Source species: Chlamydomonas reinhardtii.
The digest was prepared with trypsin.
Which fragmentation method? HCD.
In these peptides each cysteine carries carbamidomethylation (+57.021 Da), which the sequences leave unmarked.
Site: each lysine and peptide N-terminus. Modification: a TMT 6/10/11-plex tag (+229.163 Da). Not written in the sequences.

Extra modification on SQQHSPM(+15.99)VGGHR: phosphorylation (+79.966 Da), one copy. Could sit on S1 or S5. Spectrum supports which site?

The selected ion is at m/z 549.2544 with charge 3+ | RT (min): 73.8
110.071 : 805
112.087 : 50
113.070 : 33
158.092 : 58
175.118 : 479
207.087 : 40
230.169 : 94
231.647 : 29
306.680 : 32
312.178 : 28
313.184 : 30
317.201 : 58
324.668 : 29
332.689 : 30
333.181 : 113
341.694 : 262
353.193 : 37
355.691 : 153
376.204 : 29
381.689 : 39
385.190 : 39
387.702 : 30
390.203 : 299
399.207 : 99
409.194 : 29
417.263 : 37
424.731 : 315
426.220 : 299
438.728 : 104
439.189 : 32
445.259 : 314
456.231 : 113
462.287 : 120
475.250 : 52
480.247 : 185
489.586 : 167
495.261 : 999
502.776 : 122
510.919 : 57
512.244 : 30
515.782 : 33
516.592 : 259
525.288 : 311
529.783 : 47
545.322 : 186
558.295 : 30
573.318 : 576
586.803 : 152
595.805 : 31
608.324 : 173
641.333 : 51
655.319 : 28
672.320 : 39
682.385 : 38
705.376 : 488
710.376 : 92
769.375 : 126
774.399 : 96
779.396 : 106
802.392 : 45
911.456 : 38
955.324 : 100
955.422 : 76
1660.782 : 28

With the modification at S5, the peptide reads SQQHS(+79.97)PM(+15.99)VGGHR. Modification at S5 explains b4++ at 355.691, b2 at 445.259 and b3 at 573.318; modification at S1 does not.

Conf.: 0.99
Peaks accounted for: 175.118 y1 | 312.178 y2 | 426.220 y4 | 525.288 y5 | 672.320 y6 | 769.375 y7 | 385.190 y7++ | 317.201 b1 | 445.259 b2 | 573.318 b3 | 710.376 b4 | 355.691 b4++ | 439.189 b5++ | 158.092 y1-NH3 | 409.194 y4-NH3 | 608.324 y6-CH4SO | 705.376 y7-CH4SO | 353.193 y7-CH4SO++ | 779.396 b5-H3PO4 | 390.203 b5-H3PO4++ | 438.728 b6-H3PO4++ | 512.244 b7-H3PO4++ | 417.263 a2 | 545.322 a3 | 682.385 a4 | 516.592 precursor-H3PO4+++ | 110.071 immonium H | 112.087 immonium R-NH3 | 230.169 whole tag